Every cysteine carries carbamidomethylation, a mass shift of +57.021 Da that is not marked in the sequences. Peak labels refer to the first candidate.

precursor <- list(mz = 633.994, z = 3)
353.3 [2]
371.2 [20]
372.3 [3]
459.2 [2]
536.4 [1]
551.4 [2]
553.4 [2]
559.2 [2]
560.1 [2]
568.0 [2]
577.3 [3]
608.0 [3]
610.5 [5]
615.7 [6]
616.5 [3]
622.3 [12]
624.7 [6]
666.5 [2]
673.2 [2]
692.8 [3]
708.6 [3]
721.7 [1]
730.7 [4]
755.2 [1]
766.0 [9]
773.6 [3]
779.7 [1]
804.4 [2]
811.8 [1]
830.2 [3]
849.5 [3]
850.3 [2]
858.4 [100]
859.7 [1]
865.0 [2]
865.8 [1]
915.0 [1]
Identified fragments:
622.3  y10++
708.6  y12++
766.0  y13++
830.2  y14++
858.4  y15++
849.5  y15-H2O++
Likeliest peptide: AIGQDATVSLFDEFDK(+8)K(+8)
Reliability: 99%
Close rivals: none
Matched intensity: 60%; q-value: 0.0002; Precursor neutral mass: 1898.960 Da; Order not shown by the fragments: A1-I2, A6-T7, V8-K17

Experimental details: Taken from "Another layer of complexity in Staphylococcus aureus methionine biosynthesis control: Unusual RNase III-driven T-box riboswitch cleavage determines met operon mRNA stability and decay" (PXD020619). Organism of origin: Staphylococcus aureus subsp. aureus str. Newman. Sample details: strain: Newman; material: cells; medium: chemically defined medium without methionine; treatment: methionine addition after methionine deprivation; dose: 10 mM methionine. Enzyme: trypsin. Fragment m/z values are accurate only to about 0.5.